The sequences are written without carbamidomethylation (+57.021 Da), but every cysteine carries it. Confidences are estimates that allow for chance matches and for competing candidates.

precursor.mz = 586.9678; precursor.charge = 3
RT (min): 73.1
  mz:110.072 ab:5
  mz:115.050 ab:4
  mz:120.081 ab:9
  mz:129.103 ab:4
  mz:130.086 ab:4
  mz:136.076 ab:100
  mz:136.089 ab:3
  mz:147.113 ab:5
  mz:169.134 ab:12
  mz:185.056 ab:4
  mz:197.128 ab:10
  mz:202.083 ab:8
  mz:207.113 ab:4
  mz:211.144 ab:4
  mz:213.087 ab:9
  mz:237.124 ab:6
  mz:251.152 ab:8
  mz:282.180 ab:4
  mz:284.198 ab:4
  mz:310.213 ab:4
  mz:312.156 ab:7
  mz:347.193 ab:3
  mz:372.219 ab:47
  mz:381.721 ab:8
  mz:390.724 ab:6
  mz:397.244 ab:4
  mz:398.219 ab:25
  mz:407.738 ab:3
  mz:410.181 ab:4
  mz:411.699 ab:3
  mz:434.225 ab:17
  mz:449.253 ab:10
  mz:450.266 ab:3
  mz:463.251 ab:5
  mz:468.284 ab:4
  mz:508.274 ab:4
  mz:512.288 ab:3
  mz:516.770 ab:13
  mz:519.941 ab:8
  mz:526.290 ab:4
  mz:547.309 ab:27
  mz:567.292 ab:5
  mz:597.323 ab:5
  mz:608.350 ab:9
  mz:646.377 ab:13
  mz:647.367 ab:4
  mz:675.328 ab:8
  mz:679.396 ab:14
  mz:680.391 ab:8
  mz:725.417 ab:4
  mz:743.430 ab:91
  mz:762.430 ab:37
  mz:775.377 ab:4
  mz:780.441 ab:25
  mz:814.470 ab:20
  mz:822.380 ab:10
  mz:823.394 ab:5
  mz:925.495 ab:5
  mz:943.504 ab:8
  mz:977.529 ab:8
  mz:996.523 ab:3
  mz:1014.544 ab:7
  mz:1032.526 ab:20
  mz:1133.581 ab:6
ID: SNPDVLTPIFSFHER
Estimated confidence: toss-up
Ion assignments: y5 at 675.328 | y6 at 822.380 | y6^2 at 411.699 | y8 at 1032.526 | y8^2 at 516.770 | y9 at 1133.581 | y9^2 at 567.292 | y13^3 at 519.941 | b2 at 202.083 | b2-NH3 at 185.056 | immonium H at 110.072 | immonium F at 120.081

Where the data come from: organism=Mus musculus. Sample conditions: material: primary myoblasts; genotype: floxed control (Tnf flox); time: 2 days differentiation; extract: nuclear protein fraction. Proteins were cut into peptides with trypsin. The measurements used Orbitrap Exploris 480 as the mass spectrometer and HCD for fragmentation.